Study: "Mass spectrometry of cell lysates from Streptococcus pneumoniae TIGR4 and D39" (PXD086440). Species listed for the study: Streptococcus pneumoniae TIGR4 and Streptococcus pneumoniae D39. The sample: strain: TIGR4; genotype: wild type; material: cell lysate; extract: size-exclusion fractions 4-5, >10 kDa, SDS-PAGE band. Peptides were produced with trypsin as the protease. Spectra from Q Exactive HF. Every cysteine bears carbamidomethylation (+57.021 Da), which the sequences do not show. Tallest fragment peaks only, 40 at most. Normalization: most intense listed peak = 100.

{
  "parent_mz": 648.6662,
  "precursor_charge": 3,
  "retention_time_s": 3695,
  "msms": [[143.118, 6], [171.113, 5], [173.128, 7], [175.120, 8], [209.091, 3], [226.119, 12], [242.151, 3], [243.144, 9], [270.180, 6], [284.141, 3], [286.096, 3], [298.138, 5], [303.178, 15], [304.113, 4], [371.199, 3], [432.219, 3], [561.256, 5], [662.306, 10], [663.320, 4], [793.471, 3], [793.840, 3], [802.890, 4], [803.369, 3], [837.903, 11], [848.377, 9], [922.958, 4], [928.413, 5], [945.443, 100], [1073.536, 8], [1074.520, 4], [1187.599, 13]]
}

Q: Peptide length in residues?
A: 17 residues long.

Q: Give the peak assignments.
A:
175.120  y1 +R
303.178  y2 +Q
432.219  y3 +E
561.256  y4 +E
662.306  y5 +T
848.377  y6 +W
945.443  y7 +P
1073.536  y8 +K
1187.599  y9 +N
837.903  y14 2+
922.958  y16 2+ +GI
270.180  b3 +VGI
928.413  y7-NH3
143.118  int. GI-CO
171.113  int. GI
242.151  int. GIA
243.144  int. NK
284.141  int. PW
304.113  int. TDS

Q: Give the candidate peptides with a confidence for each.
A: VGIATDSLNKPWTEEQR, probability 0.99

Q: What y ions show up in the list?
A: y1, y2, y3, y4, y5, y6, y7, y8, y9, y14 and y16.

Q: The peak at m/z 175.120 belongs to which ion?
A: The peak at m/z 175.120 is the ion y1, which here means the last residue (R), charge 1+.

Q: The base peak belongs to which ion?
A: The identity of the m/z 945.443 peak is y7: the last 7 residues (PWTEEQR), charge 1+.

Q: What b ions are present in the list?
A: b3.